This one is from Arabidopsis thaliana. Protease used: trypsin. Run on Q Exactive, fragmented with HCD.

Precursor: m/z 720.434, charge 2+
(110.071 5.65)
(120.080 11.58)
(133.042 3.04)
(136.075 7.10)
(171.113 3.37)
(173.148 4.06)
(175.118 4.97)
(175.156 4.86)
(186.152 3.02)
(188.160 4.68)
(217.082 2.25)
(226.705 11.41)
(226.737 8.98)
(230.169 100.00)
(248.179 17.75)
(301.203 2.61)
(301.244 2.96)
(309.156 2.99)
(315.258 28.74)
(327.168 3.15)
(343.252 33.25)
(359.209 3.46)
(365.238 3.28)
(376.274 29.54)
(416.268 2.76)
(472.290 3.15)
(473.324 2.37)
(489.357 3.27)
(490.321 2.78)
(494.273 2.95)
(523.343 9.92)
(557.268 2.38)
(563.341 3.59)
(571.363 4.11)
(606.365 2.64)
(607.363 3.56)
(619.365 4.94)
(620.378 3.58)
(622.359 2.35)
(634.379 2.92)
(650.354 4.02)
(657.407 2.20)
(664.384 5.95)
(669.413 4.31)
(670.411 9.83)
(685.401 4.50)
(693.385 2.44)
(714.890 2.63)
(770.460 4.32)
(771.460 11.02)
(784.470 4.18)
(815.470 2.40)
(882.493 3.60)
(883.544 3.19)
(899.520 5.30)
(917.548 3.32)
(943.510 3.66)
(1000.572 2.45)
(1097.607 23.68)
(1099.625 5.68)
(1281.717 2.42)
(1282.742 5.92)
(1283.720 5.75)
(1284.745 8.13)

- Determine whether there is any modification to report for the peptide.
  Yes, record a TMT 6/10/11-plex tag on the N-terminus and a TMT 6/10/11-plex tag on K8.

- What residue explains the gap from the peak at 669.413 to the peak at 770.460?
  Observed difference: 101.047. Matching residue: threonine (T). Residue mass: 101.048.

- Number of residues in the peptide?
  A total of 8 residues.

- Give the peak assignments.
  [(376.274, "y1 +K(tmt)"), (523.343, "y2 +F"), (670.411, "y3 +F"), (771.460, "y4 +T"), (899.520, "y5 +Q"), (1000.572, "y6 +T"), (1097.607, "y7 +P"), (343.252, "b1 +(tmt)-L"), (669.413, "b4 +PTQ"), (770.460, "b5 +T"), (882.493, "y5-17"), (315.258, "a1"), (309.156, "PTQ-18 internal"), (327.168, "PTQ internal"), (120.080, "imm. F"), (230.169, "whole tag")]

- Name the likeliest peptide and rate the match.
  (tmt)-LPTQTFFK(tmt)
ID confidence: very high
Not ruled out: n/a